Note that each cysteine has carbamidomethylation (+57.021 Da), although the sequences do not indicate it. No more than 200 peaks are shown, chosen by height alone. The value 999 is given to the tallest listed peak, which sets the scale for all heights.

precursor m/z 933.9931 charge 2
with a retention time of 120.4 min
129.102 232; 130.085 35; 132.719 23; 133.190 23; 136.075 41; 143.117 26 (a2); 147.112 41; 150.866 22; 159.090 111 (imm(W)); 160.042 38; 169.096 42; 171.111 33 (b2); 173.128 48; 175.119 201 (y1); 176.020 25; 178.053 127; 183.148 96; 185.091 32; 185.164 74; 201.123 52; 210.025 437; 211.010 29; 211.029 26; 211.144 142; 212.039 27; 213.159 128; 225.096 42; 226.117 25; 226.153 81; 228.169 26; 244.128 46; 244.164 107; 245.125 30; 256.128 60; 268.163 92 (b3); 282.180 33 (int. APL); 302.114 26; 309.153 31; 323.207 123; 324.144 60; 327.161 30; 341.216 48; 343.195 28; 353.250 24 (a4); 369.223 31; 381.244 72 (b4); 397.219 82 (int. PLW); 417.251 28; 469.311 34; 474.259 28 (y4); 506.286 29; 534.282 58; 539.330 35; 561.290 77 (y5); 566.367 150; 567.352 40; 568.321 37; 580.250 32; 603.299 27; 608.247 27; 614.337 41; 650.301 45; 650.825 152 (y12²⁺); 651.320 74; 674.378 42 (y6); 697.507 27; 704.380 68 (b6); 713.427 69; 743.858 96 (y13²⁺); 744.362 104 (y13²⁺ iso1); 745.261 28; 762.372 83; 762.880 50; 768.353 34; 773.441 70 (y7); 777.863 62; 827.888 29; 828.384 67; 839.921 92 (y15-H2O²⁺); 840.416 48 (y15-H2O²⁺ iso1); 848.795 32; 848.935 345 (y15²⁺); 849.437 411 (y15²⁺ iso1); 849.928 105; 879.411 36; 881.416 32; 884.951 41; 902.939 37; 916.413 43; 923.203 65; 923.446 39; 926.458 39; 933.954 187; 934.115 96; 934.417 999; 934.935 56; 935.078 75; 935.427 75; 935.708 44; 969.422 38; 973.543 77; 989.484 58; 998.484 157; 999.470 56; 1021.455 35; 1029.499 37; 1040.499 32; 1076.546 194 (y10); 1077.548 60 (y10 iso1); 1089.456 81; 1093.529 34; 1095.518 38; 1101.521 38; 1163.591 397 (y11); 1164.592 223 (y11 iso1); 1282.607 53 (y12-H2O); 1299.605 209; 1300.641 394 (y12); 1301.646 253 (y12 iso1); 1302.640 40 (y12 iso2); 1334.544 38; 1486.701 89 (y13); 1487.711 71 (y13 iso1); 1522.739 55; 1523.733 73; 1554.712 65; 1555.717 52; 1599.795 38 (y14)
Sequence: VAPLWHSSSEVLSLADR
Match confidence: 99%
Calculated monoisotopic mass: 1865.9636 Da
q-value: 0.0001
Source protein: Signal-induced proliferation-associated 1-like protein 1 (Sipa1l1, Q8C0T5)
Protein positions: 1338-1354
Neutral mass: 1865.972 Da
Order not shown by the fragments: V1-A2, S8-E10, L14-D16

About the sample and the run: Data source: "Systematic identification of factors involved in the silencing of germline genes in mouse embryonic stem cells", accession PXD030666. The sample was taken from Mus musculus. The study seeks factors that silence germline genes in mouse embryonic stem cells, using a genome-wide CRISPR knockout screen with a Dazl-GFP reporter. For proteomics, endogenous USP7 was immunoprecipitated from wild-type and Usp7-knockout embryonic stem cells in three independent experiments. The knockout cells serve as the negative control for identifying USP7 interactors. Recorded for this sample: material: embryonic stem cells; genotype: Usp7 knockout; treatment: anti-USP7 immunoprecipitation; extract: USP7 immunoprecipitate. The peptides come from proteins digested with trypsin. The mass spectrometer used for acquisition was Q Exactive Plus.